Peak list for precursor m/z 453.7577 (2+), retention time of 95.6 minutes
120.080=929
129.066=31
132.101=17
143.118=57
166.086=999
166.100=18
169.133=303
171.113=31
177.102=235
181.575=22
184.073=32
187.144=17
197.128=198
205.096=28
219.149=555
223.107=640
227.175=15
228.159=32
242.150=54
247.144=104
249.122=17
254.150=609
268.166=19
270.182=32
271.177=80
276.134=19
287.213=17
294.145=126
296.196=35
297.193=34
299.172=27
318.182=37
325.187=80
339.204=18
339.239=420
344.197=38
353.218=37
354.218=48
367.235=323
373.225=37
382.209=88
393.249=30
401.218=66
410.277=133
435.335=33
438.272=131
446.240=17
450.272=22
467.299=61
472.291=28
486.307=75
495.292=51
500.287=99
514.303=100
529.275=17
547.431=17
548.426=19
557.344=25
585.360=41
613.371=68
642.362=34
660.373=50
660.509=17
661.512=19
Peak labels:
y1	166.086
Imm-F	120.080
y2	223.107
internal PVG	254.150
a2	219.149
internal PVGI	367.235
internal VP-CO	169.133
internal VP	197.128
internal PVGIA	438.272
y3	294.145
b2	247.144
b5	500.287
b6	613.371
internal GI-CO	143.118
internal GIA	242.150
internal PVGIAG	495.292
y7	660.373
b3	344.197
internal VPVG	353.218
internal VPV	296.196
internal VGI	270.182
internal GI	171.113
internal AG	129.066
y2-H2O	205.096
a5	472.291
internal GIAG	299.172
y3-H2O	276.134
Assignment: FVPVGIAGF
Confidence: 0.99
Lower-ranked matches: none
Elemental formula: C46H67N9O10
Calculated mass: 905.5011 Da
Error: -0.3 ppm
Bonds covered: 6 of 8
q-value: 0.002
Protein match: HIG1 domain family member 1A, mitochondrial (HIGD1A, Q9Y241)
Residues: 29-37
Taxon: Homo sapiens
Termini: one end was not made by the enzyme
Order not shown by the fragments: F1-V2, V4-G5

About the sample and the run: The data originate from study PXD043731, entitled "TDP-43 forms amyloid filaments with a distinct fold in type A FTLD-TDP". The material is from Homo sapiens. The study determines cryo-EM structures of assembled TDP-43 filaments from prefrontal cortex of individuals with type A FTLD-TDP. Mass spectrometry of the sarkosyl-insoluble, pronase-treated filament fraction was used to identify post-translational modifications of assembled TDP-43. The two runs are STAGE-tip fractions of chymotryptic digests; there is no control group. Protein digestion was performed with chymotrypsin. The measurements used Orbitrap Eclipse as the mass spectrometer and HCD for fragmentation.